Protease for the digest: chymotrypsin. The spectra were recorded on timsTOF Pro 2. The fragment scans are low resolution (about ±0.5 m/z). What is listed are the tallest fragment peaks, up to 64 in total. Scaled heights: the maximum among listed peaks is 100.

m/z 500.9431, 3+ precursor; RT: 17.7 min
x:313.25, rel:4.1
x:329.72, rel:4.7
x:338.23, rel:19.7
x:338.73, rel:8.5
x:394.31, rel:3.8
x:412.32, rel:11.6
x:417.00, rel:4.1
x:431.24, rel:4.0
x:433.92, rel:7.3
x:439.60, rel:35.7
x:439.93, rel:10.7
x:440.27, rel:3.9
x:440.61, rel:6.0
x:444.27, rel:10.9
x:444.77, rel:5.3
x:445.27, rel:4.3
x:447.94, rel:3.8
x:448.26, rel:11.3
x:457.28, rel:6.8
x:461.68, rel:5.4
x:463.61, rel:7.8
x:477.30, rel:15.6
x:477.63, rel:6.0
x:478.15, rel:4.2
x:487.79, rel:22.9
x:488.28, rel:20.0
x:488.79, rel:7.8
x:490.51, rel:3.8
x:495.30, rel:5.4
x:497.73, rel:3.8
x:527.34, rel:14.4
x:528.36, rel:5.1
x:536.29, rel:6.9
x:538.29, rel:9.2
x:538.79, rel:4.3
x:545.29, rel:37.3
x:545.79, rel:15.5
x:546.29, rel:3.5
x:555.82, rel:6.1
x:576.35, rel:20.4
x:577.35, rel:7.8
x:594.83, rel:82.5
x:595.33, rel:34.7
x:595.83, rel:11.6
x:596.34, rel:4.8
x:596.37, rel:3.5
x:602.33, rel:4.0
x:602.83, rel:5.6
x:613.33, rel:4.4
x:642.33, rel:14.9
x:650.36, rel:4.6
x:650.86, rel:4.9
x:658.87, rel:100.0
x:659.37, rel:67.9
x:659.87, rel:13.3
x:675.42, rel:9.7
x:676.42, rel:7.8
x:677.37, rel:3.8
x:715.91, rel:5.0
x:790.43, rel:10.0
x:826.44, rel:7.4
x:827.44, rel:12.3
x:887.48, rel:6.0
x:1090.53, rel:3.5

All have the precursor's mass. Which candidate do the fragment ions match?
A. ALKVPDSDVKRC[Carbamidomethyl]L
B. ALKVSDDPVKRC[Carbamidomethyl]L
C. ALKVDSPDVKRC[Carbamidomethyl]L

Answer: C
The counts of b and y ions that match are 14 for A, 14 for B and 16 for C.

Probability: 0.99
Matched peaks: 658.87 = y11²⁺ | 594.83 = y10²⁺ | 545.29 = y9²⁺ | 439.60 = y11³⁺ | 487.79 = y8²⁺ | 576.35 = y4 | 338.23 = y5²⁺ | 477.30 = y12³⁺ | 527.34 = b5 or b10²⁺ | 412.32 = b4 | 448.26 = y3 | 444.27 = y7²⁺ | 790.43 = y6 | 675.42 = y5 | 577.35 = y4 13C | 826.44 = b8 | 887.48 = y7 | 313.25 = b3 | 431.24 = y3-NH3 | 394.31 = b4-H2O